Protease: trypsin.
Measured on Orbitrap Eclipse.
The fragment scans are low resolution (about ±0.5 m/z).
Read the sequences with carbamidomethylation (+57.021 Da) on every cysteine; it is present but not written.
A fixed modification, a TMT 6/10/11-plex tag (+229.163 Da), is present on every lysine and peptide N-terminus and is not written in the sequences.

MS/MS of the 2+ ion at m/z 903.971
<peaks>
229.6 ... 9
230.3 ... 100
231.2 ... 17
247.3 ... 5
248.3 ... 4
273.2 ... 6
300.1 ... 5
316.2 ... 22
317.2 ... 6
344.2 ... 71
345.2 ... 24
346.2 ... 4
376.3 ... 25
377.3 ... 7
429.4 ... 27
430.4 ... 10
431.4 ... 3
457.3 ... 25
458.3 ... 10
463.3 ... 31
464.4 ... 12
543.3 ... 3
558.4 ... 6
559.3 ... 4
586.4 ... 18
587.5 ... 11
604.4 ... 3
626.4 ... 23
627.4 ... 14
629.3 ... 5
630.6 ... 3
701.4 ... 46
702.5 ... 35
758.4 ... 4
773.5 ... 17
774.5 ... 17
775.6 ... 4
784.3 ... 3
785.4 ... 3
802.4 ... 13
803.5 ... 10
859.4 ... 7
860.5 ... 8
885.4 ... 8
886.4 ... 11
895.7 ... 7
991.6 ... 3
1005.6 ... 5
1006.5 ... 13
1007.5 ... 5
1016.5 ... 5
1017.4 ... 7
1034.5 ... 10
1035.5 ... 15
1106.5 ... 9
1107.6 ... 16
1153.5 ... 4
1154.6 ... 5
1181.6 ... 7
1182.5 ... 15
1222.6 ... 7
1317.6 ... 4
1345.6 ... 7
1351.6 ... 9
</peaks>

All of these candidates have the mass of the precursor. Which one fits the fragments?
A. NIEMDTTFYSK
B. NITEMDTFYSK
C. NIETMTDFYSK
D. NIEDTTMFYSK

Answer: D (NIEDTTMFYSK). b and y ions with a match: 9 for A, 9 for B, 9 for C and 13 for D.

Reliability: 0.99
Peaks accounted for:
ion	m/z
b1+	344.2
b4+	701.4
y2+	463.3
a2+	429.4
y1+	376.3
b2+	457.3
y3+	626.4
a1+	316.2
b3+	586.4
a5+	774.5
y4+	773.5
a7+	1006.5
b5+	802.4
y2+ iso1	464.4
b6-NH3+	886.4
b7+	1034.5
b2+ iso1	458.3
y7+	1106.5
b6-H2O+	885.4
b8+	1181.6
b7-NH3+	1017.4
y1+ iso1	377.3
a3+	558.4
y6+	1005.6
b7-H2O+	1016.5
a8+	1153.5
b5-NH3+	785.4
b5-H2O+	784.3